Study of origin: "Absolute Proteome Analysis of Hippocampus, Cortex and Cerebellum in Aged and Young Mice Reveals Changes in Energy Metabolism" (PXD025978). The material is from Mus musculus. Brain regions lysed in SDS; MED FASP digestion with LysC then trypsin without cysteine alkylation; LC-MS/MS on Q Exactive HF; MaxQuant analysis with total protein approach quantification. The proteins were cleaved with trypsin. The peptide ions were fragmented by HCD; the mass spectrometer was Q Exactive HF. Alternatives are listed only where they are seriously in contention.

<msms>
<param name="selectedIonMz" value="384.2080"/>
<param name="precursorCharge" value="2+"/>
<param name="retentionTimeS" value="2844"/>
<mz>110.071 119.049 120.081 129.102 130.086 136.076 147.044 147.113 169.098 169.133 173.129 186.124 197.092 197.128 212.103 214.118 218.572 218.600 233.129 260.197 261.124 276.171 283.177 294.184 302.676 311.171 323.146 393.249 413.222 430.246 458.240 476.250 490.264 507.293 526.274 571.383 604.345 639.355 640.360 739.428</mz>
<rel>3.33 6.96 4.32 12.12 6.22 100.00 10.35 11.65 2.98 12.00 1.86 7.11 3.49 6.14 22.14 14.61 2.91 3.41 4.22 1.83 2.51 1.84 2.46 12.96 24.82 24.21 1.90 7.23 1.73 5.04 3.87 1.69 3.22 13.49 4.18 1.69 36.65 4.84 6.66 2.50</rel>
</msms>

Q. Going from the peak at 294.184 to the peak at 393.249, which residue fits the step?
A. The peaks are 99.065 apart, matching valine (V) with residue mass 99.068.

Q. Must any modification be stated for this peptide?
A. Yes, it bears oxidation on M1.

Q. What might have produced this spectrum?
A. M(ox)LGGVFK
Estimated confidence: very high, 99%

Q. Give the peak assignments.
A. y1 147.113, y2 294.184, y3 393.249, y5 507.293, b2 261.124, y1-H2O 129.102, y1-NH3 130.086, y2-H2O 276.171, y5-NH3 490.264, b2-CH4SO 197.128, b4-CH4SO 311.171, a2 233.129, Imm-F 120.081

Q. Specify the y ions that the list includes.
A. y1, y2, y3 and y5.

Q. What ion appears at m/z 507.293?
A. The ion y5 accounts for m/z 507.293: the last 5 residues (GGVFK), charge 1+.